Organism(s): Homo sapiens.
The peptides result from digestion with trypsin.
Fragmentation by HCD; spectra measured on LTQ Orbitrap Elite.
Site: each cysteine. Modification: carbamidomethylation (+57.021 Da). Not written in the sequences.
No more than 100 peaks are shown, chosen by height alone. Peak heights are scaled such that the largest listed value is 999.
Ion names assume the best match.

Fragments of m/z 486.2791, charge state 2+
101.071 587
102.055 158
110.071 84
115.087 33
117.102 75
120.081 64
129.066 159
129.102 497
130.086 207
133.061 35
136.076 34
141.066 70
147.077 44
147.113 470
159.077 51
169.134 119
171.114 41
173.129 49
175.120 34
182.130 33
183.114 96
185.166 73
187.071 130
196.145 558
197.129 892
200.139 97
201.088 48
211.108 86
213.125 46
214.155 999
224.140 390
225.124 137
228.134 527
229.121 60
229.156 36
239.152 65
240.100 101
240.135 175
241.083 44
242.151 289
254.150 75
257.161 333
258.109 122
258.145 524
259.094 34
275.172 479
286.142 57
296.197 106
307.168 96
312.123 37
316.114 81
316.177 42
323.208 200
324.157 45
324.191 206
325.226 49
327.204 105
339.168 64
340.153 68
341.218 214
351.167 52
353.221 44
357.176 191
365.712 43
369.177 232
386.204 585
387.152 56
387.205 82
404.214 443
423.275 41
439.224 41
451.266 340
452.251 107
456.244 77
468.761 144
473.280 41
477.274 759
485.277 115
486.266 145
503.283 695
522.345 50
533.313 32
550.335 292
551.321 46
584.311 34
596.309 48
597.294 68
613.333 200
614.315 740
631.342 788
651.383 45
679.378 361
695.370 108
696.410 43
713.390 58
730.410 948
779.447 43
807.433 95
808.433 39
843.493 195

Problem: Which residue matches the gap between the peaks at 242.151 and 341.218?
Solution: With a residue mass of 99.068, valine (V) matches the gap of 99.067.

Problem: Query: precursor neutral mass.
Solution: With 1.00728 as the proton mass, (m/z − 1.00728) × 2 = 970.544 Da.

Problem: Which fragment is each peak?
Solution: a2+ at 214.155 | y6+ at 730.410 | y5+ at 631.342 | prec-H2O++ at 477.274 | y5-NH3+ at 614.315 | y4+ at 503.283 | a1+ at 101.071 | y3-H2O+ at 386.204 | internal-VQ at 228.134 | y2-NH3+ at 258.145 | y1-H2O+ at 129.102 | y2+ at 275.172 | y1+ at 147.113 | y3+ at 404.214 | b2-H2O+ at 224.140 | b6-H2O+ at 679.378 | b4-H2O+ at 451.266 | y2-H2O+ at 257.161 | b5-H2O+ at 550.335 | b2+ at 242.151 | b3+ at 341.218 | y1-NH3+ at 130.086 | b3-NH3+ at 324.191 | y5-H2O+ at 613.333 | b3-H2O+ at 323.208 | y7+ at 843.493 | internal-QVE at 357.176 | E immonium at 102.055 | b2-NH3+ at 225.124 | internal-EQ at 258.109 | b4-NH3+ at 452.251 | internal-VQV at 327.204 | internal-EQ-H2O at 240.100 | internal-VQ-CO at 200.139 | y5-H2O++ at 307.168 | b7-H2O+ at 807.433 | internal-VE-H2O at 211.108 | y3-H2O+ iso1 at 387.205 | internal-VQVE at 456.244 | internal-QVE-H2O at 339.168 | internal-VE at 229.121 | y6-NH3+ at 713.390 | b5-NH3+ at 551.321 | y6++ at 365.712 | y5++ at 316.177 | b7-H2O+ iso1 at 808.433

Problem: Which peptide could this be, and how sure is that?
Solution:
- QLVQVEQK (99%)

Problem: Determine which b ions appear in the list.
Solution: b2 and b3.